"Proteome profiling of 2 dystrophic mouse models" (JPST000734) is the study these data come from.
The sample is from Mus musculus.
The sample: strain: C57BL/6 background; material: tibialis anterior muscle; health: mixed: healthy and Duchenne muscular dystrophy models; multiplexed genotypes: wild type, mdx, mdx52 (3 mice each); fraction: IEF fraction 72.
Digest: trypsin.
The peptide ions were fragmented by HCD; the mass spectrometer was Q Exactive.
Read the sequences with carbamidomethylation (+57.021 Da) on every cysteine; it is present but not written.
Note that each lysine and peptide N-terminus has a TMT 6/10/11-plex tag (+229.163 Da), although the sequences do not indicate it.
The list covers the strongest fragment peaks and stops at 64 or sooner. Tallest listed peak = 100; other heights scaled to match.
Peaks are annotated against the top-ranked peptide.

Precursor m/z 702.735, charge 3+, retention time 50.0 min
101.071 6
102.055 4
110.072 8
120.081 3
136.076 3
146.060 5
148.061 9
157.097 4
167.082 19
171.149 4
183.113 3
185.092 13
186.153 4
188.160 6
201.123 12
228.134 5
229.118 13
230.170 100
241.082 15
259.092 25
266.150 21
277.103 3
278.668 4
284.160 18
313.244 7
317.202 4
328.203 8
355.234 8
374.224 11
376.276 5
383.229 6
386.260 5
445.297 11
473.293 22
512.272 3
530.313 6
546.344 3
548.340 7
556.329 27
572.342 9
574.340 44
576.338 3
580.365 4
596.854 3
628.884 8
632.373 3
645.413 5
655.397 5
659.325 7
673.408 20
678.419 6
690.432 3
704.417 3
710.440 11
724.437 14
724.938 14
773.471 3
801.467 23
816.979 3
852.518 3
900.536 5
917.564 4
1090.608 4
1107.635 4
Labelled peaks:
101.071,imm(Q)
102.055,imm(E)
148.061,y(1)
230.170,tag ion
259.092,y(2)-H2O
266.150,internal PSV-H2O
277.103,y(2)
284.160,internal PSV
317.202,b(1)
374.224,b(2)
383.229,internal PSVV
445.297,a(3)
473.293,b(3)
512.272,internal PSVVE
546.344,a(4)
556.329,b(4)-H2O
574.340,b(4)
645.413,a(5)
655.397,b(5)-H2O
659.325,y(6)
673.408,b(5)
724.437,b(9)^2
724.938,b(9)^2 iso1
773.471,a(6)
801.467,b(6)
900.536,b(7)
1090.608,b(8)
Top candidate: SGVTVQVW(kyn)KPSVVEE (confidence 90%)
PTMs: oxidation to kynurenine on W8 | Elemental formula: C89[13C]8H158N20[15N]2O29 | Cleavages seen: 11 of 14 | Protein match: Synaptopodin-2 (Synpo2, Q91YE8) | Taxon: Mus musculus | Order not shown by the fragments: P10-V13